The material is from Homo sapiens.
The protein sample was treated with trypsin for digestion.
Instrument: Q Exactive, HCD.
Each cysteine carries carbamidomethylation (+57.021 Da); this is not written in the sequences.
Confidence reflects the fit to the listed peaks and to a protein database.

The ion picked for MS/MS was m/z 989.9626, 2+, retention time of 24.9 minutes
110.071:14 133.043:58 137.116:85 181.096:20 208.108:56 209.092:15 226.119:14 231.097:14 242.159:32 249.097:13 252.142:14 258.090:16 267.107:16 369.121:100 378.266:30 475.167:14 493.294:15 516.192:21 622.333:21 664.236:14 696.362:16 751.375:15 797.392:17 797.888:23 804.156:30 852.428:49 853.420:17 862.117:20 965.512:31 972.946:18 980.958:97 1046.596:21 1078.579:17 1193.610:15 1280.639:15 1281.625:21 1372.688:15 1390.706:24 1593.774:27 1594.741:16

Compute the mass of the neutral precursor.
The calculation (m/z − 1.00728) × 2 returns 1977.911 Da.

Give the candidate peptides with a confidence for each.
QPCPSESDIITEEDK(+8.01)SK(+8.01)
Assignment confidence: high, 99%

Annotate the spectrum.
242.159 y(2) | 378.266 y(3) | 493.294 y(4) | 622.333 y(5) | 751.375 y(6) | 852.428 y(7) | 965.512 y(8) | 1078.579 y(9) | 1193.610 y(10) | 1280.639 y(11) | 1593.774 y(14) | 797.392 y(14)²⁺ | 226.119 b(2) | 137.116 y(1)-H2O | 208.108 b(2)-H2O | 209.092 b(2)-NH3 | 369.121 b(3)-NH3 | 980.958 parent-H2O²⁺ | 231.097 internal-TE | 252.142 internal-DK(+8.01) | 258.090 internal-PC | 475.167 internal-TEED | 516.192 internal-PSESD | 133.043 imm(C(cam)) | 797.888 y(14)²⁺ iso1

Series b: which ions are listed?
b2.

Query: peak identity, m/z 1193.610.
m/z 1193.610, ion y(10), the last 10 residues (DIITEEDKSK), charge 1+.